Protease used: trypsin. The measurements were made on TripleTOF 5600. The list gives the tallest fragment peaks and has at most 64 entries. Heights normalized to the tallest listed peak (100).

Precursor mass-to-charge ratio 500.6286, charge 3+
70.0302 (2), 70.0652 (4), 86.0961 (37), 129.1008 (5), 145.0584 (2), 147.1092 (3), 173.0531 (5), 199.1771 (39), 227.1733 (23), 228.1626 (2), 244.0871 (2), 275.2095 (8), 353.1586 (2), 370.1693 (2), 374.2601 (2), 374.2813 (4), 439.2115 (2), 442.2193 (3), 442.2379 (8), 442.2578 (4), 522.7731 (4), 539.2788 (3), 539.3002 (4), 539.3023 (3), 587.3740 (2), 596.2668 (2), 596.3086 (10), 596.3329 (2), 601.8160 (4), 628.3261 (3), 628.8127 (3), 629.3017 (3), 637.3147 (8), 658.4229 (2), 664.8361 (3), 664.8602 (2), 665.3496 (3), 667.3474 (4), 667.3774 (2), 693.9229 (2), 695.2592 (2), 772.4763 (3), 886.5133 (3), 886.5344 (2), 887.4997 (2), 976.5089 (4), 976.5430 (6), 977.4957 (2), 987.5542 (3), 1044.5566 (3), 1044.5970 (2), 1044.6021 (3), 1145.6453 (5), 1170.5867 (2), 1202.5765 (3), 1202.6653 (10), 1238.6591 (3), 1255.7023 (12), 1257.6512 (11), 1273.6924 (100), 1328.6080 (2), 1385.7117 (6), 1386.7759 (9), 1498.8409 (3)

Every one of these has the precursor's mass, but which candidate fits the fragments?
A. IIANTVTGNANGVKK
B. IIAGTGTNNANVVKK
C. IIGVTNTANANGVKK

Answer: B
A count of matched b and y ions gives 9 for A, 16 for B and 6 for C.

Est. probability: 99%
Assignments: L/I immonium 86.0961, y1-H2O 129.1008, y1 147.1092, a2 199.1771, b2 227.1733, y2 275.2095, y3 374.2813, y10++ 522.7731, y5 587.3740, b7-H2O 596.3329, y12++ 601.8160, y13-H2O++ 628.3261, y13-NH3++ 628.8127, y6 658.4229, y7 772.4763, y8 886.5133, y9 987.5542, y10 1044.5970, y11 1145.6453, y12 1202.6653, y13-H2O 1255.7023, y13 1273.6924, y14 1386.7759